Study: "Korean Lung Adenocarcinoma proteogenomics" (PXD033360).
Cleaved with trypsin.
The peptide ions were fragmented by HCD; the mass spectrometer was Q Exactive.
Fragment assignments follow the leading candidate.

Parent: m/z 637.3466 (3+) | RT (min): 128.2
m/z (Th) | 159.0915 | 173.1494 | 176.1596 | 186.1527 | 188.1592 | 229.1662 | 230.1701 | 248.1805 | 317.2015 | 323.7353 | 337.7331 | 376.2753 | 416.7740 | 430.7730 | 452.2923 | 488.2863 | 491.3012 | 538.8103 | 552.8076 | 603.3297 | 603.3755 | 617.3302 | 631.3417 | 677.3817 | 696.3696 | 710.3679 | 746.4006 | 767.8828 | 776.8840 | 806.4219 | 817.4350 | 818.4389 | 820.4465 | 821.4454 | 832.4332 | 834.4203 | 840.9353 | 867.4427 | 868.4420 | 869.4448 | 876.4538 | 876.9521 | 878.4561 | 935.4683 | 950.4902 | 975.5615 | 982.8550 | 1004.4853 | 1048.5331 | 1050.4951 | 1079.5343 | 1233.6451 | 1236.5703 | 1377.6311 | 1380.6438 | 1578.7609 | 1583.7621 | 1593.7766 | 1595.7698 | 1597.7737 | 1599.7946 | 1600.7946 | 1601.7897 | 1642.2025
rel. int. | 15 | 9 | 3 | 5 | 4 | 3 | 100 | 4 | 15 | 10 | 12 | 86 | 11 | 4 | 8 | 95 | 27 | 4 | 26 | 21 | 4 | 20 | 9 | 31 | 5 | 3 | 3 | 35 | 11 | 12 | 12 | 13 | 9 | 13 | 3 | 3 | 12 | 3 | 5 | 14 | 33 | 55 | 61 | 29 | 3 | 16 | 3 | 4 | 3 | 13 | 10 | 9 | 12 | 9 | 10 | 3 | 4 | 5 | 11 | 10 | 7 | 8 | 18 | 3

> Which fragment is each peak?
cleaved tag: 230.1701
b4 2+: 488.2863
y1: 376.2753
b8 2+: 767.8828
y3: 677.3817
y5: 935.4683
y2: 491.3012
b5 2+: 552.8076
b6 2+: 617.3302
b4: 975.5615
imm(W): 159.0915
b1: 317.2015
y6: 1050.4951
y7: 1236.5703
b2 2+: 337.7331
y4: 806.4219
b6: 1233.6451
p-H2O 3+: 631.3417
b3 2+: 430.7730
b7 2+: 710.3679

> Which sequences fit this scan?
(+229.16)-SK(+229.16)WDEEWDK(+229.16) - 99%